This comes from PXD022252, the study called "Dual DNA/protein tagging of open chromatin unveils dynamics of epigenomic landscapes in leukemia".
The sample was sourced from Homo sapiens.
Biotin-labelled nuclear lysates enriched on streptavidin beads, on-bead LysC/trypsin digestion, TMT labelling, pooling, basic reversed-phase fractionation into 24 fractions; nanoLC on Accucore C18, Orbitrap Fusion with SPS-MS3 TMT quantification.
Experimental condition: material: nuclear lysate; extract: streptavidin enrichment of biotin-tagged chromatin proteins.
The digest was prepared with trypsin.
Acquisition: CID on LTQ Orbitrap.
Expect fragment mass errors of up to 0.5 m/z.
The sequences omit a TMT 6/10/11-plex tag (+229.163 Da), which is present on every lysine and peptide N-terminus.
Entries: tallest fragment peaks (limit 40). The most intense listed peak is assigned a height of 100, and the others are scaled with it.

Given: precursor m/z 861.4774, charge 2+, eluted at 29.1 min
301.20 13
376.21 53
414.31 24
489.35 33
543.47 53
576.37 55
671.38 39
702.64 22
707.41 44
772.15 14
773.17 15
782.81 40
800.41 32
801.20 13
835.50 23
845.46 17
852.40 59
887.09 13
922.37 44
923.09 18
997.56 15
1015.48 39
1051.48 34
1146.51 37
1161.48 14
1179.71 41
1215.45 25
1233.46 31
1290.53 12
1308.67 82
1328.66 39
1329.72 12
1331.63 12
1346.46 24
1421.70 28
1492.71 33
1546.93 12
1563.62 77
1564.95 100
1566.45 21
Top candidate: AIEQESQMSLK
Posterior probability: 0.99
Modifications: only the fixed ones
Formula: C68[13C]8H130N16[15N]2O24S
Theoretical neutral mass: 1720.9435 Da
Share of listed intensity explained: 66%
Bond coverage: 10 of 10
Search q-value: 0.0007
Protein: PMS1 protein homolog 1 (PMS1, P54277)
Residues: 638-648
Protein's organism: Homo sapiens
Stretches of unproven order: none
Peak annotations: b1+ (301.20), y1+ (376.21), b2+ (414.31), y2+ (489.35), b3+ (543.47), y3+ (576.37), b4+ (671.38), y4+ (707.41), b5+ (800.41), y5+ (835.50), parent-H2O++ (852.40), y6+ (922.37), b7-H2O+ (997.56), b7+ (1015.48), y7+ (1051.48), b8+ (1146.51), y8+ (1179.71), b9-H2O+ (1215.45), b9+ (1233.46), y9-H2O+ (1290.53), y9+ (1308.67), b10-H2O+ (1328.66), b10-H2O+ M+1 (1329.72), y10+ (1421.70)